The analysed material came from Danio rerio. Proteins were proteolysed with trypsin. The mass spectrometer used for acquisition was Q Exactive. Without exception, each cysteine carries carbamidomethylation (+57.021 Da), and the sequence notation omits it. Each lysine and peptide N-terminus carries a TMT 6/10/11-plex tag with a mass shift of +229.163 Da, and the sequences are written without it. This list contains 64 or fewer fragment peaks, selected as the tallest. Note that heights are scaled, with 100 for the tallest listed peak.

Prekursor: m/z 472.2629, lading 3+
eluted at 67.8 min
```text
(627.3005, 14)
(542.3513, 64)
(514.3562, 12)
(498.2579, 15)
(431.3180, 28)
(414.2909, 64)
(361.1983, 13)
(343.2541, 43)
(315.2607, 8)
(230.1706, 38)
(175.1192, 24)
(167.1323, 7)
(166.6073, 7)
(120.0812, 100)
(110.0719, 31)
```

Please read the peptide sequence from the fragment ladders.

The precursor at m/z 472.2629 with charge 3+ has a neutral mass of 1413.767 Da.

y series, C-terminal end first, starting from the mass of water plus a proton (19.018):
y1 175.1192: +156.1014 = R
y2 361.1983: +186.0791 = W
y3 498.2579: +137.0596 = H
y4 627.3005: +129.0426 = E
The gap from the last y ion to the whole peptide (MH+) is 787.47, which corresponds to a gap of unknown composition

Reading from the N-terminal end, the b series starts at a proton (1.007):
b1 343.2541: +342.2468 = L/I with the terminal +229.16
b2 414.2909: +71.0368 = A
b3 542.3513: +128.0604 = Q

Between the cleavages of b 542.3513 and y 627.3005, by the precursor mass: 246.13 = possibly F + V (order not shown)

Combined: LAQ[246.13]EHWR. These steps give only the mass of each gap. I and L are not distinguished.

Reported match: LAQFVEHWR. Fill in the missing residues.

- FV: calculated 246.137, observed 246.13
Peptide mass: 1413.772 Da (calculated).

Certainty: 99%
Fragment assignments:
  110.0719 Imm-H
  120.0812 Imm-F
  175.1192 y1
  230.1706 whole tag
  315.2607 a1
  343.2541 b1
  361.1983 y2
  414.2909 b2
  498.2579 y3
  514.3562 a3
  542.3513 b3
  627.3005 y4